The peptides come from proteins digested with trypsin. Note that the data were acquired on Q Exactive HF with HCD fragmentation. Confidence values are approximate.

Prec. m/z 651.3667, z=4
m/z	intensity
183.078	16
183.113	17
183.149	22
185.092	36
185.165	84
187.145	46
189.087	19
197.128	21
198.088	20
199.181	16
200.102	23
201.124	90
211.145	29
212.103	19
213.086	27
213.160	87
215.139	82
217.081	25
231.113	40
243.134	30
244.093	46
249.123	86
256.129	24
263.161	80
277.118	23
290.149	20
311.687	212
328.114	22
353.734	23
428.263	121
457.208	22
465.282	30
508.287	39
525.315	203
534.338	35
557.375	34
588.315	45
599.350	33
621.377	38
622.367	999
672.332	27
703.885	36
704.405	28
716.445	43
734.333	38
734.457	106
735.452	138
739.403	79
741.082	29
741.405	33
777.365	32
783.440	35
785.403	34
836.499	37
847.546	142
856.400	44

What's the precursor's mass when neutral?
A neutral mass of 2601.438 Da follows from (m/z − 1.00728) × 4.

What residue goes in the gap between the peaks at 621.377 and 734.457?
The separation is 113.080, consistent with leucine or isoleucine (L/I) at residue mass 113.084.

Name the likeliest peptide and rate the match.
VIALHSILSTQDQAAAFTLPPPGVR
Conf.: 0.99

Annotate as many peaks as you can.
622.367 is y6, 311.687 is y6(2+), 525.315 is y5, 847.546 is b8, 735.452 is y7, 428.263 is y4, 734.457 is b7, 201.124 is internal SI, 213.160 is b2, 249.123 is internal FT, 185.165 is a2, 215.139 is internal TL, 263.161 is y5(2+), 739.403 is b14(2+), 244.093 is internal QD, 187.145 is internal TL-28, 716.445 is b7-18, 231.113 is internal FT-18, 508.287 is y5-17, 621.377 is b6, 836.499 is y8, 703.885 is b13(2+), 534.338 is b5, 211.145 is internal LP, 200.102 is internal QA, 183.149 is internal LP-28, 197.128 is internal TL-18, 290.149 is internal AAF, 189.087 is internal ST, 183.113 is internal SI-18

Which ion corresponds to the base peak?
It is y6 at m/z 622.367: the last 6 residues (PPPGVR), charge 1+.

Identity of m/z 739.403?
The peak at m/z 739.403 comes from b14(2+), that is, the first 14 residues (VIALHSILSTQDQA), charge 2+.

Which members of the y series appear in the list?
y4, y5, y6, y7 and y8.